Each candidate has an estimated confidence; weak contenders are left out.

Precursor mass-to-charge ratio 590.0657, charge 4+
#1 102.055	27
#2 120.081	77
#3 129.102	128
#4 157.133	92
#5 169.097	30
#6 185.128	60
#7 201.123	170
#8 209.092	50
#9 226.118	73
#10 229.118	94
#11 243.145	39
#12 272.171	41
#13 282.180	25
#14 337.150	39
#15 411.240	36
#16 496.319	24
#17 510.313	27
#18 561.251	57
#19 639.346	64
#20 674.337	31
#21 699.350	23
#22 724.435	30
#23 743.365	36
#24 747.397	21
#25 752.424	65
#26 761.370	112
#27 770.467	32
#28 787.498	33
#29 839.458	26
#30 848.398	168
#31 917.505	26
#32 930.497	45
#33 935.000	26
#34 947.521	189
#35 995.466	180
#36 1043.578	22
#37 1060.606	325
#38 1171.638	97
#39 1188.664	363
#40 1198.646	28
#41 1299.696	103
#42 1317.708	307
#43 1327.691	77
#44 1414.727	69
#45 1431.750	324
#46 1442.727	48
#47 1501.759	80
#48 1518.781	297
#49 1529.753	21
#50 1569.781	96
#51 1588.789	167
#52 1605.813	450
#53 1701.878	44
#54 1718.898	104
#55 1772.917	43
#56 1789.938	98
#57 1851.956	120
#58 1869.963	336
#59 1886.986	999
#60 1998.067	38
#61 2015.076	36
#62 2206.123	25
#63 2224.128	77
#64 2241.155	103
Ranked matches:
1. VENKPALSSNEQLC(cam)FLVRPR (confident, 99%)
Error: +0.7 ppm
Share of listed intensity explained: 79%
Bond coverage: 14 of 19
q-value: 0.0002
Measured neutral mass: 2356.234 Da
Fragment matches: 1886.986: y16+ | 1605.813: y13+ | 1188.664: y9+ | 1869.963: y16-NH3+ | 1060.606: y8+ | 1431.750: y11+ | 1317.708: y10+ | 1518.781: y12+ | 947.521: y7+ | 201.123: a2+ | 1588.789: y13-NH3+ | 1718.898: y14+ | 2241.155: y19-NH3+ | 1299.696: y10-H2O+ | 1789.938: y15+ | 1171.638: y9-NH3+ | 229.118: b2+ | 157.133: internal-AL-CO | 1501.759: y12-NH3+ | 120.081: immonium F | 1414.727: y11-NH3+ | 752.424: b7+ | 639.346: b6+ | 185.128: internal-AL | 930.497: y7-NH3+ | 1701.878: y14-NH3+ | 1772.917: y15-NH3+ | 272.171: y2+ | 243.145: internal-NK | 1998.067: y17-NH3+ | 2015.076: y17+ | 787.498: y6+ | 770.467: y6-NH3+ | 169.097: internal-PA | 724.435: a7+ | 510.313: y4-NH3+ | 102.055: immonium E | 839.458: b8+ | 935.000: y16-H2O++ | 282.180: internal-PAL | 1043.578: y8-NH3+

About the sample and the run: The digestion used trypsin. The instrument in this experiment was Orbitrap Fusion Lumos.